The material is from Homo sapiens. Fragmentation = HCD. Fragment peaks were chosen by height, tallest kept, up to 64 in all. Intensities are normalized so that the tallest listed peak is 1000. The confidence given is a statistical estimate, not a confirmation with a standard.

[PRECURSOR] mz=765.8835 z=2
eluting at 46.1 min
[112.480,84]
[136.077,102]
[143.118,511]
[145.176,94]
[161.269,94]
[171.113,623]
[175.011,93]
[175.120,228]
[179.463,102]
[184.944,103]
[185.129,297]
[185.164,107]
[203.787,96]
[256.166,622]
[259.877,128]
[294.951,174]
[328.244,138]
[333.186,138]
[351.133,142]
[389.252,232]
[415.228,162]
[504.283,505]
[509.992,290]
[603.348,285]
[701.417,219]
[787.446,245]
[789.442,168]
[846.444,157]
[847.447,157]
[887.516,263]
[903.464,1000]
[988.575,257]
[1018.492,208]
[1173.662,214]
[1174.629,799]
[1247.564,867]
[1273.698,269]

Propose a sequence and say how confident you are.
  GIIDNDGGWVDITR (prob. 0.99)

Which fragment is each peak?
143.118 [a2], 171.113 [b2], 175.120 [y1], 389.252 [y3], 504.283 [y4], 603.348 [y5], 846.444 [y7], 847.447 [y7 M+1], 903.464 [y8], 1018.492 [y9], 1247.564 [y11]

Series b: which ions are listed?
b2.

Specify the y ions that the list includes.
y1, y3, y4, y5, y7, y8, y9 and y11.

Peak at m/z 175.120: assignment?
The peak at m/z 175.120 comes from y1, that is, the last residue (R), charge 1+.

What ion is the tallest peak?
The peak at m/z 903.464 is the ion y8, which here means the last 8 residues (GGWVDITR), charge 1+.